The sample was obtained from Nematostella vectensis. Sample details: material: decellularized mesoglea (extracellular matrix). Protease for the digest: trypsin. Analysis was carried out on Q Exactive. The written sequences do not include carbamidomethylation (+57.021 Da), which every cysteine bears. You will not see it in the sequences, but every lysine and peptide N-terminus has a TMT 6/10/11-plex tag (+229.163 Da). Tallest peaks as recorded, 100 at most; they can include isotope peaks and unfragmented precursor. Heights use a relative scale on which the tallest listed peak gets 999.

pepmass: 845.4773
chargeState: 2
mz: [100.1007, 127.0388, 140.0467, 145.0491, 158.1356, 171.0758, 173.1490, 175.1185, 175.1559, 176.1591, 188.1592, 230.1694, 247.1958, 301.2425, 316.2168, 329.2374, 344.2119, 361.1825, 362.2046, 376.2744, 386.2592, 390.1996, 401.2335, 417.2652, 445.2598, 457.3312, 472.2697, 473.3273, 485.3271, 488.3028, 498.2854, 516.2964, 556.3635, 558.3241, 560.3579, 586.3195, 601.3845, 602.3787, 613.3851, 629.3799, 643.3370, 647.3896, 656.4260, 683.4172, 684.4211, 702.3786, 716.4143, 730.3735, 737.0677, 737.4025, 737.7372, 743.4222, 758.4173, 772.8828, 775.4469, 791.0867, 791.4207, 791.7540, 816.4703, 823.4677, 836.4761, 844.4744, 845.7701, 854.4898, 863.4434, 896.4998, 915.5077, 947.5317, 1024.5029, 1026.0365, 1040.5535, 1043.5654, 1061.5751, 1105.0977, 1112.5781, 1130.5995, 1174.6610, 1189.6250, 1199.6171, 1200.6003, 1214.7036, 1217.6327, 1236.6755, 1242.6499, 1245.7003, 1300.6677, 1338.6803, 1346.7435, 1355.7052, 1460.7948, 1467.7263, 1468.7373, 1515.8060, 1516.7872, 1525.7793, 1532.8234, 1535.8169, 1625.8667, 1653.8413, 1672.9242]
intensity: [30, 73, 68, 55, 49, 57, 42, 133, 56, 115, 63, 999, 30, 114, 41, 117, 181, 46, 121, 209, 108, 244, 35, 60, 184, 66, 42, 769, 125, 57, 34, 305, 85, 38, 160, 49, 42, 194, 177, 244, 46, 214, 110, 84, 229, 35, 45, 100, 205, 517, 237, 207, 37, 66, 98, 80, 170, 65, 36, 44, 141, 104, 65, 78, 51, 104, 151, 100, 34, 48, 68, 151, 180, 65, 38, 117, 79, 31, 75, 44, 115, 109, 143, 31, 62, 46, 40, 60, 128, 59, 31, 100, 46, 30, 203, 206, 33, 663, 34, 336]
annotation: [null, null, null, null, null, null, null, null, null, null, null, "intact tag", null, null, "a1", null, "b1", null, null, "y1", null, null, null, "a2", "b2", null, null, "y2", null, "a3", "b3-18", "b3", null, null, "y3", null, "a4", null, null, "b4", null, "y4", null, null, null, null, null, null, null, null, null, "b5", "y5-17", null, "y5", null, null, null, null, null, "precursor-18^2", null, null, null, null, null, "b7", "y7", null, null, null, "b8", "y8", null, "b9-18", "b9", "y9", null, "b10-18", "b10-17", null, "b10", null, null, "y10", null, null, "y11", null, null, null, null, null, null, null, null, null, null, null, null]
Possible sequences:
1. NTALNTAQSSPK (high)
Mods: only the fixed ones; Monoisotopic mass: 1688.9463 Da; Precursor error: -3.7 ppm; Cleavages seen: 10 of 11; Source protein: Uncharacterized protein (NEMVEDRAFT_v1g208634, A7S906); Position in protein: 365-376; Stretches of unproven order: T6-A7